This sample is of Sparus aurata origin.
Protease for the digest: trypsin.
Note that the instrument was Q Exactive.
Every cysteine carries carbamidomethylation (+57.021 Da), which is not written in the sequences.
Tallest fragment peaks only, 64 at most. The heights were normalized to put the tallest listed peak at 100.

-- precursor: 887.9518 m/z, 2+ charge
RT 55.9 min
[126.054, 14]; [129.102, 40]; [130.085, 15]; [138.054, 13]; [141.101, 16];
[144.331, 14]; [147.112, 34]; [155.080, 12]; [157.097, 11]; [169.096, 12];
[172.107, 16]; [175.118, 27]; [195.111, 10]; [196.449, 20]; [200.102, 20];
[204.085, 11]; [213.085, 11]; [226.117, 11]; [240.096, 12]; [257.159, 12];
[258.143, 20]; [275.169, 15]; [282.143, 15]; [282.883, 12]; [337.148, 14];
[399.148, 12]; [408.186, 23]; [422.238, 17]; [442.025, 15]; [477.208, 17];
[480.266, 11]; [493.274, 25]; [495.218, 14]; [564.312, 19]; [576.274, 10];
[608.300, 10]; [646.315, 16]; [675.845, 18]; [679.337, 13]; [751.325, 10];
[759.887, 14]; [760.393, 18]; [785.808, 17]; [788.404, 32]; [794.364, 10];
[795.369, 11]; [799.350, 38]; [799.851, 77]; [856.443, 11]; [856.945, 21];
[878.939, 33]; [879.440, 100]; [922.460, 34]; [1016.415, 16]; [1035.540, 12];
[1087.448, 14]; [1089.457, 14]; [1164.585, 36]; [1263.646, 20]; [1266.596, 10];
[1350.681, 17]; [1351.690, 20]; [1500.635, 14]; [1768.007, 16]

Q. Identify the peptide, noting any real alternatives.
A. QAGPASVELKDDAAFQK (confidence 99%)

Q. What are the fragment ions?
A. 129.102 y1-H2O, 130.085 y1-NH3, 141.101 internal PA-CO, 147.112 y1, 155.080 internal GP, 169.096 internal PA, 172.107 a2, 200.102 b2, 226.117 internal AGP, 240.096 b3-NH3, 257.159 y2-H2O, 258.143 y2-NH3, 275.169 y2, 337.148 b4-NH3, 408.186 b5-NH3, 422.238 y3, 493.274 y4, 495.218 b6-NH3, 564.312 y5, 675.845 y12^2, 679.337 y6, 759.887 y14^2, 760.393 y14^2 iso1, 788.404 y15^2, 794.364 y7, 878.939 p-H2O^2, 879.440 p-NH3^2, 922.460 y8, 1035.540 y9, 1164.585 y10, 1263.646 y11, 1350.681 y12, 1351.690 y12 iso1

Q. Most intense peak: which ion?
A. The ion observed at m/z 879.440 is p-NH3^2. It represents the whole peptide after loss of ammonia.

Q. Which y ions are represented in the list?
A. y1, y2, y3, y4, y5, y6, y7, y8, y9, y10, y11, y12, y14 and y15.

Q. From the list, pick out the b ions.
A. b2.